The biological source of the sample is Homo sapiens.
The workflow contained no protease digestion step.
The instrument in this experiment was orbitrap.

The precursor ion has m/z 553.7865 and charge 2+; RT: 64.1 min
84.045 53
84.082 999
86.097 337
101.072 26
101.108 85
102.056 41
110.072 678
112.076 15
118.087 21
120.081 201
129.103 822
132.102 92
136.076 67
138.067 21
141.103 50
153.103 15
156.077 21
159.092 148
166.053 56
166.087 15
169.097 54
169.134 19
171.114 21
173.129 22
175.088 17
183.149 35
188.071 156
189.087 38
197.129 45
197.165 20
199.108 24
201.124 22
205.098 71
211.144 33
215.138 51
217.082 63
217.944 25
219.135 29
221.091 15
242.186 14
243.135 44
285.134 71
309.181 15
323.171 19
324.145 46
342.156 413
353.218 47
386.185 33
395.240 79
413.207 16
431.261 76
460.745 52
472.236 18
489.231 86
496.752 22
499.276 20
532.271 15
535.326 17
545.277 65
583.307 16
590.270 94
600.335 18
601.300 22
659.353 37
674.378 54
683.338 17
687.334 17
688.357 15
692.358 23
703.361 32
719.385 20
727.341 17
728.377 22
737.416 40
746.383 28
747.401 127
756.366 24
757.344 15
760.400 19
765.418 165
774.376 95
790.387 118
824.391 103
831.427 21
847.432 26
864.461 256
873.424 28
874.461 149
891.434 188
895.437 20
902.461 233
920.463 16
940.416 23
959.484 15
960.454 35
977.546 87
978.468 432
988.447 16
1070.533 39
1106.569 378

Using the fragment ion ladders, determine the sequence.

In neutral form, the 2+ precursor at m/z 553.7865 has a mass of 1105.558 Da.

Here is the y series, read from the C-terminus and starting from water plus a proton (19.018):
y1 205.098: +186.080 = W
y2 342.156: +137.058 = H
y3 489.231: +147.075 = F
y4 590.270: +101.039 = T
y5 703.361: +113.091 = L/I
y6 790.387: +87.026 = S
y7 891.434: +101.047 = T
y8 978.468: +87.034 = S
Delta (MH+ - last y): 128.10 = K

b-ion ladder, read starting at the N-terminus, from a single proton (1.007):
b? 765.418: +764.411 = unidentified residues
b? 902.461: +137.043 = H
Remaining mass between the last b ion and MH+ - H2O: 186.09 = W

The sequence assigned to this spectrum is KSTSLTFHW, and its computed mass is 1105.556 Da. The masses do not tell L from I, so that choice is not read from the ladders.

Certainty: 0.99
Matched peaks: 84.082 -> Imm-K-17, 86.097 -> Imm-L/I, 101.108 -> a1, 110.072 -> Imm-H, 120.081 -> Imm-F, 159.092 -> Imm-W, 173.129 -> int. SL-28, 189.087 -> int. ST, 197.129 -> int. LT-18, 199.108 -> b2-17, 201.124 -> int. SL, 205.098 -> y1, 215.138 -> int. LT, 285.134 -> int. FH, 324.145 -> y2-18, 342.156 -> y2, 386.185 -> int. TFH, 489.231 -> y3, 545.277 -> precursor-17^2, 590.270 -> y4, 600.335 -> b6-18, 703.361 -> y5, 737.416 -> a7, 747.401 -> b7-18, 765.418 -> b7, 790.387 -> y6, 873.424 -> y7-18, 891.434 -> y7, 902.461 -> b8, 960.454 -> y8-18, 978.468 -> y8, 1106.569 -> precursor